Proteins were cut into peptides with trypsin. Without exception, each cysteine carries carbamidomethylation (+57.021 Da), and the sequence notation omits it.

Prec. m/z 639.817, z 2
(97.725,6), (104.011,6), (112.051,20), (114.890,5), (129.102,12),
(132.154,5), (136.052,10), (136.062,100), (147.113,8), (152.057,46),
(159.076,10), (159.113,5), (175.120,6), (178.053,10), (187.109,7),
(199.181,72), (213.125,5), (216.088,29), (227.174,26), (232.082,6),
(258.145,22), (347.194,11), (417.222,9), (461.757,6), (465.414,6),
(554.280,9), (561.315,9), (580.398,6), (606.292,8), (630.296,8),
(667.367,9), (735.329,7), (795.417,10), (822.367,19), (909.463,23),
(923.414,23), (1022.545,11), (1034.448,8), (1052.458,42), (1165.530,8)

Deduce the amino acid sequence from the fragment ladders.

A neutral mass of 1277.619 Da follows from the precursor at m/z 639.817 with charge 2+.

The y ions, taken from the C-terminus, build up from water plus a proton (19.018):
y1 147.113: +128.095 = K
y3 347.194: +200.081 = maybe A + E; order not shown
y5 606.292: +259.098 = maybe C(+57.02) + V, or M + Q; order not shown
y6 735.329: +129.037 = E
y7 822.367: +87.038 = S
y8 923.414: +101.047 = T
y9 1052.458: +129.044 = E
y10 1165.530: +113.072 = L/I
Going from the last y ion to the whole peptide (MH+): 113.10 = L/I

Together the steps give LLETSE<259.098><200.081>K, with each open stretch written as its mass. L stands for leucine or isoleucine, which have the same mass.

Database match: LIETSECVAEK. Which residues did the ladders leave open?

259.098 = C[Carbamidomethyl]V (calculated 259.099)
200.081 = AE (calculated 200.080)
Peptide mass: 1277.617 Da (calculated).

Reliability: 0.99
Marked peaks: 199.181 -> a(2) | 1052.458 -> y(9) | 227.174 -> b(2) | 923.414 -> y(8) | 258.145 -> y(2)-H2O | 822.367 -> y(7) | 129.102 -> y(1)-H2O | 347.194 -> y(3) | 147.113 -> y(1) | 1165.530 -> y(10) | 606.292 -> y(5) | 1034.448 -> y(9)-H2O | 735.329 -> y(6)
Looks chimeric with: SAVINQLHNQR (2+, m/z 640.35): 159.076 -> b(2) | 175.120 -> y(1) | 417.222 -> y(3) | 554.280 -> y(4) | 667.367 -> y(5) | 795.417 -> y(6) | 909.463 -> y(7) | 1022.545 -> y(8)